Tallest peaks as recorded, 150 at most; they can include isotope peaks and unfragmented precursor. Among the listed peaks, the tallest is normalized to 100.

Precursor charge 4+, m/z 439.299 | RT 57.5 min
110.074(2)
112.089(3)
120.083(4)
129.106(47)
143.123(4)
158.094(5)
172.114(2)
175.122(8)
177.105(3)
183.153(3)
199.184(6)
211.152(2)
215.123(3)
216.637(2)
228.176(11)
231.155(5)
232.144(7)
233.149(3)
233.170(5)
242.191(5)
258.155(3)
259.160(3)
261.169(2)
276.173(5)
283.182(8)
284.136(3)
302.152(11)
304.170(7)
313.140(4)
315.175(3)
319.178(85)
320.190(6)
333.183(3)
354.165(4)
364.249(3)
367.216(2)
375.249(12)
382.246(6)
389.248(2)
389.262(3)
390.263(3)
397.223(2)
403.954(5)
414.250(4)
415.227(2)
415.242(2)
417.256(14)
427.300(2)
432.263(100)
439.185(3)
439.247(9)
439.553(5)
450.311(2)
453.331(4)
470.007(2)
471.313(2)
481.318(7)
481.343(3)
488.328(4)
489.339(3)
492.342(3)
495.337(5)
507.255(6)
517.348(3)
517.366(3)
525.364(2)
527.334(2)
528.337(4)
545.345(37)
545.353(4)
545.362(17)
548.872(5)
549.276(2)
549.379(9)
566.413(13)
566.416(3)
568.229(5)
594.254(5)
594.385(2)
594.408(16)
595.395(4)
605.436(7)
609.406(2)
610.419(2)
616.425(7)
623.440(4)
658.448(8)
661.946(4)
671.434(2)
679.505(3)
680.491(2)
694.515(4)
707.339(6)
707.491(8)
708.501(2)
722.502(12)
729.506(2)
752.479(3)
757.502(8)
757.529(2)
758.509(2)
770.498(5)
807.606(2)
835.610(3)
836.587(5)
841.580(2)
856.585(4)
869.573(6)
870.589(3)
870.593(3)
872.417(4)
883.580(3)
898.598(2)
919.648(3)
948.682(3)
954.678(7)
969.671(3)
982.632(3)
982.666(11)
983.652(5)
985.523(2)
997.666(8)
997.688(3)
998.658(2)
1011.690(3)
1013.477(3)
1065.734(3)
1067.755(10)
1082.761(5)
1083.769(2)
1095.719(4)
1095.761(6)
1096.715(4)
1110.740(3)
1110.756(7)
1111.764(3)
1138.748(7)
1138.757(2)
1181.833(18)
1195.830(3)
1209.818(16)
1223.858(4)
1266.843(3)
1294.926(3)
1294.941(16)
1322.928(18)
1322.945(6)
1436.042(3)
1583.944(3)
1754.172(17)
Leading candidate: VKFLKPGKVVILLSGR 0.99
Modified residues: none
Chemical formula: C84H148N22O18
Monoisotopic mass: 1753.1342 Da
Bonds covered: 13 of 15
Organism: Chlamydomonas reinhardtii
Observed mass: 1753.167 Da
Fragment ions: y4 at 432.263; y3 at 319.178; y5 at 545.345; b12 at 1322.928; a11 at 1181.833; precursor at 1754.172; PGKVVI internal at 594.408; b11 at 1209.818; b3 at 375.249; b2 at 228.176; y3-NH3 at 302.152; y7 at 757.502; y1 at 175.122; KPG internal at 283.182; b9 at 997.666; y2 at 232.144; PGKVV internal at 481.318; y11 at 1138.748; b5 at 616.425; y1-NH3 at 158.094; b7 at 770.498; b10(2+) at 548.872; b12(2+) at 661.946; y8 at 856.585; y4-H2O at 414.250; b4 at 488.328; imm. F at 120.083; KFL internal at 389.262; b7-H2O at 752.479; a9 at 969.671; y2 isotope at 233.149; imm. R-NH3 at 112.089; y12 at 1266.843; y4(2+) at 216.637; y4-NH3 at 415.242; y5-H2O at 527.334; y7 isotope at 758.509; b8 at 898.598

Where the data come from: The biological source of the sample is Chlamydomonas reinhardtii. Recorded for this sample: strain: CC-2895 6145c mt-; genotype: wild type; material: cells; medium: Tris-acetate-phosphate (TAP); time: mid-log phase; treatment: N-propargylmaleimide labelling. Cleaved with trypsin. Analysis was carried out on TripleTOF 5600.